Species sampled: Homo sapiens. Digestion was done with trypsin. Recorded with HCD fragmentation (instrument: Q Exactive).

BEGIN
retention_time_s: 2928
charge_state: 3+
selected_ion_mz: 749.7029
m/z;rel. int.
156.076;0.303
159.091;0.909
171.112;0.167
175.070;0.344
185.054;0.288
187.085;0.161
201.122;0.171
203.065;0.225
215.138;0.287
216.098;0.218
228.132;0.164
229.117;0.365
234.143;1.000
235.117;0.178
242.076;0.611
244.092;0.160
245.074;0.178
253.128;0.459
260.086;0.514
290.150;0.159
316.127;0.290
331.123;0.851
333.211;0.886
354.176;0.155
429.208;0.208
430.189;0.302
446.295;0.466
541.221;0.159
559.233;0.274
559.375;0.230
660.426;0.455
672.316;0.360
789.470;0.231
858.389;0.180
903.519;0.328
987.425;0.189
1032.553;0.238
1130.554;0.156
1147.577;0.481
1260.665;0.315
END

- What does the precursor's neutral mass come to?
  M = (m/z − 1.00728) × 3 = 2246.087 Da.

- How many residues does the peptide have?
  Its length is 20 residues.

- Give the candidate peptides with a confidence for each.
  1. DSGAVELWELDENETLIVSK: 99%

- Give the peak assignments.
  y2 at 234.143, immonium W at 159.091, y3 at 333.211, b4 at 331.123, b3-H2O at 242.076, b3 at 260.086, y10 at 1147.577, y4 at 446.295, y6 at 660.426, int(VE) at 229.117, b7 at 672.316, a2 at 175.070, y8 at 903.519, y11 at 1260.665, b5 at 430.189, int(WE) at 316.127, b2-H2O at 185.054, y4-NH3^2 at 215.138, b6 at 559.233, y9 at 1032.553, y7 at 789.470, y5 at 559.375, b2 at 203.065, int(SGA) at 216.098, int(ELW) at 429.208, b9 at 987.425, b8 at 858.389, int(DE) at 245.074, int(VE-CO) at 201.122, int(AV) at 171.112, int(GAV) at 228.132, int(EN) at 244.092, b6-H2O at 541.221, y10-NH3 at 1130.554